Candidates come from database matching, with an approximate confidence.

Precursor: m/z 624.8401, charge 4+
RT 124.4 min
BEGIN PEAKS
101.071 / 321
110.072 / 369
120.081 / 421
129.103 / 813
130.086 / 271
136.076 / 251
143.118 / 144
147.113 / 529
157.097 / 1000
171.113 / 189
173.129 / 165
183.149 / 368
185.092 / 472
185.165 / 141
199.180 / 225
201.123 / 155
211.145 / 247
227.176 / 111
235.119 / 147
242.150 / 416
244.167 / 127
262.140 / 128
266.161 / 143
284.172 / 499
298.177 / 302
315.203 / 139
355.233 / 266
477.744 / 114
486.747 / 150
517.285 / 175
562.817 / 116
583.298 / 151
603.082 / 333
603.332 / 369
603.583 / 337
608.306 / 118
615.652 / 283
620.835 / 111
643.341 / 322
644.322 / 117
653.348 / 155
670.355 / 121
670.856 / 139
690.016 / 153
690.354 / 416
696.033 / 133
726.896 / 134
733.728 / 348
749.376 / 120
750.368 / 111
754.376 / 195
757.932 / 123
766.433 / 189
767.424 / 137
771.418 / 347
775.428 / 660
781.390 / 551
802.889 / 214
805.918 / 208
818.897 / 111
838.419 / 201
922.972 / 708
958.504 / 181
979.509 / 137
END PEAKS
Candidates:
1. SPLLQLPHIEEDNLRRVSN[+0.9840]HK 80%
2. SPLLQLPHIEEDN[+0.9840]LRRVSNHK 20%
The fragments leave the site open.
From protein: Translocation protein SEC63 homolog (SEC63, Q9UGP8); Residues: 382-402; Organism: Homo sapiens; Precursor neutral mass: 2495.331 Da
Assignments (best match): y1 (147.113); y2 (284.172); y9(2+) (562.817); y12(2+) (749.376); y13(2+) (805.918); y14(3+) (583.298); y15(2+) (922.972); y15(3+) (615.652); y16(2+) (979.509); y16(3+) (653.348); y17(3+) (696.033); y18(3+) (733.728); y19(3+) (771.418); y20(4+) (603.082); b2 (185.092); b3 (298.177); y1-18 (129.103); y1-17 (130.086); y2-18 (266.161); b11-17(2+) (620.835); a2 (157.097); internal LLQ (355.233); imm(Q) (101.071); imm(H) (110.072); y20(4+) isotope (603.332); y20(4+) 2nd isotope (603.583)

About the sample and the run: The sample analysed here came from Homo sapiens. Conditions of this sample: method: Q Exactive, LC-MS/MS. Enzyme used for proteolysis: trypsin. These are HCD spectra.